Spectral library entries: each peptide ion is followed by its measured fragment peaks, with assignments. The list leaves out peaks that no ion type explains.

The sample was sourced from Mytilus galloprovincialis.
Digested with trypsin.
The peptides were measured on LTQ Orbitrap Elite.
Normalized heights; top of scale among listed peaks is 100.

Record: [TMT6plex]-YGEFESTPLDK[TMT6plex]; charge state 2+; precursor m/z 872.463
120.081 <5> = imm(F)
136.076 <3> = imm(Y)
230.170 <100> = cleaved tag
326.171 <6> = internal PLD
365.238 <11> = a1
376.275 <36> = y1
393.233 <12> = b1
450.253 <7> = b2
491.302 <12> = y2
551.302 <11> = a3
579.297 <25> = b3
698.371 <10> = a4
701.440 <35> = y4
726.364 <13> = b4
802.480 <5> = y5
827.410 <6> = a5
855.408 <20> = b5
889.514 <4> = y6
914.445 <8> = a6
924.422 <5> = b6-18
942.437 <15> = b6
1015.492 <10> = a7
1018.552 <3> = y7
1043.475 <6> = b7
Confidence: 99%

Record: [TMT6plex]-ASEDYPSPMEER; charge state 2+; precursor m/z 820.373
112.086 <8> = imm(R-17)
136.075 <17> = imm(Y)
175.118 <48> = y1
230.169 <88> = cleaved tag
273.211 <20> = a1
301.206 <16> = b1
304.160 <33> = y2
332.107 <9> = internal SED
358.142 <14> = internal PME
388.238 <6> = b2
487.183 <8> = internal PMEE
489.284 <8> = a3
517.280 <13> = b3
632.306 <100> = b4
644.266 <18> = y5-17
661.292 <17> = y5
767.370 <11> = a5
795.368 <45> = b5
828.349 <7> = y7-17
845.377 <32> = y7
951.452 <9> = a7
961.435 <8> = b7-18
979.453 <21> = b7
991.418 <6> = y8-17
1008.439 <85> = y8
1123.462 <10> = y9
Confidence: 99%